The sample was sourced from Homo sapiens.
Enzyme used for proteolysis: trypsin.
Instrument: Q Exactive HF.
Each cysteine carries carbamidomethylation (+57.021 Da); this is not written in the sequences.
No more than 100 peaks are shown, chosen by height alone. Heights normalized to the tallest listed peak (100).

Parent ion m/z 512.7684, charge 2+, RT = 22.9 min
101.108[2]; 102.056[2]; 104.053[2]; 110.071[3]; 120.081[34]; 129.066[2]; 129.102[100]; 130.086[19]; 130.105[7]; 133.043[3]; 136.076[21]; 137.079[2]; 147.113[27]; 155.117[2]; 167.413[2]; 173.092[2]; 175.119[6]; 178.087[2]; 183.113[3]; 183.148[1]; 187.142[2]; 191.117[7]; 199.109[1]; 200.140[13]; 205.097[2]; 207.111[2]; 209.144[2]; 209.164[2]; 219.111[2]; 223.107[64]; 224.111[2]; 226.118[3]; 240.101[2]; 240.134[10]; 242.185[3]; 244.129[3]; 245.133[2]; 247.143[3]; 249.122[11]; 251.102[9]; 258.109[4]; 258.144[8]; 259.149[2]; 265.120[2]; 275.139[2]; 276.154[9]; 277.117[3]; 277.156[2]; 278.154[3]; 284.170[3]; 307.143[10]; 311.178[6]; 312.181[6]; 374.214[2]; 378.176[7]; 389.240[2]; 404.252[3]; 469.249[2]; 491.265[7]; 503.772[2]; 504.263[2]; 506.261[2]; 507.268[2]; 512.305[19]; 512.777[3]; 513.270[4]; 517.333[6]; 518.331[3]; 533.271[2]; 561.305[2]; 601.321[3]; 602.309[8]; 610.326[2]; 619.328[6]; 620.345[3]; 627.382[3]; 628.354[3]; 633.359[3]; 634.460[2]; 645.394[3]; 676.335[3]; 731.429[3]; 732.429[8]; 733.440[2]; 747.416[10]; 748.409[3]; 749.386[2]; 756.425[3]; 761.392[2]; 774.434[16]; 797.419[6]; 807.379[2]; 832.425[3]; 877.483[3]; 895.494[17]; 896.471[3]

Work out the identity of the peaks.
ion	m/z
y1	147.113
y2	276.154
y3	404.252
y4	517.333
y5	645.394
y6	774.434
y7++	469.249
b2	251.102
b6	749.386
y1-H2O	129.102
y1-NH3	130.086
y2-H2O	258.144
y5-H2O	627.382
y5-NH3	628.354
y6-H2O	756.425
a2	223.107
parent-H2O++	503.772
parent-NH3++	504.263
Imm-K	101.108
Imm-E	102.056
Imm-Y	136.076
y1-H2O iso1	130.105
Imm-Y iso1	137.079
a2 iso1	224.111
y2-H2O iso1	259.149
y2 iso1	277.156
y4 iso1	518.331

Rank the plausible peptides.
1) SYEQLKEK (99%)

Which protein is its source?
E3 ubiquitin-protein ligase Itchy homolog (ITCH, Q96J02), residues 882 to 889 (shared; other genes: 1).